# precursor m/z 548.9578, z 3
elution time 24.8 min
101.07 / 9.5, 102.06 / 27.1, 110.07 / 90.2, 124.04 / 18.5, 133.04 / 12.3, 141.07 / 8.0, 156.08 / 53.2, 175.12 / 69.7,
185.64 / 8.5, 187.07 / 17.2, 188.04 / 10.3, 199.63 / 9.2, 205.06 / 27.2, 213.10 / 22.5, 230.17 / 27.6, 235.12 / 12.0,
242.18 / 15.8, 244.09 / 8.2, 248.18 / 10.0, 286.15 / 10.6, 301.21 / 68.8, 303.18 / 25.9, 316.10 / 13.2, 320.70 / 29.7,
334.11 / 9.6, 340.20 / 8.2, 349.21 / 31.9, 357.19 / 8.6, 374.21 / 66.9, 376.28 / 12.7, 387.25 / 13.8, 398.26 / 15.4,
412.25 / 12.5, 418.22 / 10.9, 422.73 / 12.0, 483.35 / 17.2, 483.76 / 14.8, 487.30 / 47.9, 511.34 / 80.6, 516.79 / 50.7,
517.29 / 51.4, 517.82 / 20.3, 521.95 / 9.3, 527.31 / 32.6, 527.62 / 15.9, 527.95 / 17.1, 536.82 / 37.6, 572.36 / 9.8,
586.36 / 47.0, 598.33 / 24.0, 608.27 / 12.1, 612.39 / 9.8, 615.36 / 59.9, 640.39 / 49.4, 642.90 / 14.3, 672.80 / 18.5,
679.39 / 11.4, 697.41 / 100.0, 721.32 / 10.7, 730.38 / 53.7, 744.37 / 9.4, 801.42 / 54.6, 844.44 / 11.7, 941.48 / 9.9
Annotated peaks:
mz,ion
175.12,y1 +R
303.18,y2 +Q
374.21,y3 +A
487.30,y4 +L
615.36,y5 +Q
730.38,y6 +D
801.42,y7 +A
301.21,b1 +(tmt)-A
398.26,b2 +P
511.34,b3 +I
640.39,b4 +E
697.41,b5 +G
844.44,b6 +M(ox)
286.15,y2-NH3
357.19,y3-NH3
598.33,y5-NH3
941.48,y9-CH4SO
679.39,b5-H2O
483.35,a3
612.39,a4
527.62,prec-CH4SO+++
187.07,internal EG
205.06,internal GM(ox)
244.09,internal DQ
316.10,internal EGM(ox)-H2O
334.11,internal EGM(ox)
101.07,Imm-Q
102.06,Imm-E
230.17,intact tag
527.95,prec-CH4SO+++ isotope
Top hit: (tmt)-APIEGM(ox)ADQLAQR
Estimated confidence: almost certain, 99%
Not ruled out: none
Modifications: a TMT 6/10/11-plex tag on the N-terminus and oxidation on M6; Chemical formula: C66[13C]4H118N19[15N]O23S; Bonds covered: 12 of 12; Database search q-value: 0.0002; Residues whose order the peaks leave open: none

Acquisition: Sampled organism(s): Oceanidesulfovibrio marinus. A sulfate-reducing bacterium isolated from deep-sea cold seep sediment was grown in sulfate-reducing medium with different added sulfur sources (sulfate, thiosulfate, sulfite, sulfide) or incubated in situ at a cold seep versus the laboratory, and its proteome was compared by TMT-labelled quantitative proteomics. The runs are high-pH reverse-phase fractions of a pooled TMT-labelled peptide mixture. Conditions of this sample: run type: fraction series; strain: CS1; material: cells. The protein sample was treated with trypsin for digestion. The spectra come from Q Exactive Plus, and fragmentation was by HCD.